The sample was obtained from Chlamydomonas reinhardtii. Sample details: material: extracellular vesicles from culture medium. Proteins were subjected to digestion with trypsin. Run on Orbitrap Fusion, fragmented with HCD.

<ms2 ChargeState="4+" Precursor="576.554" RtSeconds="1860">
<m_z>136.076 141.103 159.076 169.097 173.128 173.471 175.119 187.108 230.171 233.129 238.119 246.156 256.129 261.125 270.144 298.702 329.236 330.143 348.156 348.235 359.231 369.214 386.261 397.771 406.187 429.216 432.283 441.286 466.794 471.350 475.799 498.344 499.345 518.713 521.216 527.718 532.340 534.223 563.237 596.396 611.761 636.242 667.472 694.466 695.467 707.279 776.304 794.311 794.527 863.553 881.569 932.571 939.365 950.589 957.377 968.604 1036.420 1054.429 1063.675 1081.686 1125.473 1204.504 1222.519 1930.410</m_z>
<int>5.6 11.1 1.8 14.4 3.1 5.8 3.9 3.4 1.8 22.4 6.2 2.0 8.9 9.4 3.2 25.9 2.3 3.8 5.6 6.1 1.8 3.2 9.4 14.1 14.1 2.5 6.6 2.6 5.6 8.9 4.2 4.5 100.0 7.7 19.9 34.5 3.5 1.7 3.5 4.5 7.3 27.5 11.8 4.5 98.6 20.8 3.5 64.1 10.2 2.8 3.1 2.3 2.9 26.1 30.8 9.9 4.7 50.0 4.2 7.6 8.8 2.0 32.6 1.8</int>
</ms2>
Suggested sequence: [+229.1629]-VGLPVVSSIPAPYSADDC[+57.0215]AR - almost certain, 99%
Formula: C98[13C]4H164N25[15N]O32S; Calculated mass: 2302.1830 Da; Explained intensity: 86%; Bond coverage: 18 of 19; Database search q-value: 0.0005; Stretches of unproven order: V6-S7
Fragment annotation: {"136.076": "imm(Y)", "141.103": "int(PA-CO)", "159.076": "int(SA)", "169.097": "int(PA)", "175.119": "y1", "187.108": "int(VS)", "230.171": "intact tag", "233.129": "int(PY-CO)", "246.156": "y2", "261.125": "int(PY)", "329.236": "b1", "330.143": "int(PYS-H2O)", "348.156": "int(PYS)", "369.214": "int(SIPA)", "386.261": "b2", "406.187": "y3", "429.216": "int(PAPY)", "471.350": "a3", "499.345": "b3", "518.713": "y9-H2O^2", "521.216": "y4", "527.718": "y9^2", "534.223": "int(PYSAD)", "563.237": "y10^2", "596.396": "b4", "611.761": "y11^2", "636.242": "y5", "667.472": "a5", "695.467": "b5", "707.279": "y6", "776.304": "y7-H2O", "794.311": "y7", "863.553": "b7-H2O", "881.569": "b7", "939.365": "y8-H2O", "950.589": "b8-H2O", "957.377": "y8", "968.604": "b8", "1036.420": "y9-H2O", "1054.429": "y9", "1063.675": "b9-H2O", "1081.686": "b9", "1125.473": "y10", "1204.504": "y11-H2O", "1222.519": "y11"}